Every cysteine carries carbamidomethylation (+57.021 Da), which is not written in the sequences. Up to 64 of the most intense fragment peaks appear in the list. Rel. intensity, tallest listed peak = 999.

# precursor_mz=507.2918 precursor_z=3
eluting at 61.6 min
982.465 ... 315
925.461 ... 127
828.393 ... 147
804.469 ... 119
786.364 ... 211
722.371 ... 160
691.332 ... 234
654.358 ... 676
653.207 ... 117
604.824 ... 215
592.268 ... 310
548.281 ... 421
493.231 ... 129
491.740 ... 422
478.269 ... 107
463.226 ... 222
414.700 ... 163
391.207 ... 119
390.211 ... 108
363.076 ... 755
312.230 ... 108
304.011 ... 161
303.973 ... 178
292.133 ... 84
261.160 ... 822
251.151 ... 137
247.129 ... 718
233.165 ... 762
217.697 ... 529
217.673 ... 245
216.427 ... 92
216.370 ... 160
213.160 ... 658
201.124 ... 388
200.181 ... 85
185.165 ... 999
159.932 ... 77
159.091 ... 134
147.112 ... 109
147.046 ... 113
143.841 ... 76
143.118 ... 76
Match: LVVLIGPHVSDQSR 0.99
Elemental formula: C67H114N20O20; Calculated mass: 1518.8518 Da; Precursor error: +1.1 ppm; Intensity explained: 44%; Cleavages seen: 9 of 13; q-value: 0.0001; From protein: glycogenin glucosyltransferase (gyg1b, Q6IQP1); Location: 36-49; Protein's organism: Danio rerio
Fragment ions:
185.165 a2
213.160 b2
312.230 b3
390.211 y3
391.207 internal GPHV
414.700 y7^2
463.226 y8^2
491.740 y9^2
548.281 y10^2
592.268 y5
604.824 y11^2
654.358 y12^2
691.332 y6
828.393 y7
925.461 y8
982.465 y9

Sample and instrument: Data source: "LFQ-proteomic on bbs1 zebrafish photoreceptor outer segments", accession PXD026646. The sample derives from Danio rerio. Experimental condition: material: photoreceptor outer segments (retina); genotype: bbs1 knockout; time: adult, 5 months; extract: sucrose gradient enriched outer segments. Protein digestion was performed with trypsin. The spectra come from Q Exactive HF, and fragmentation was by HCD.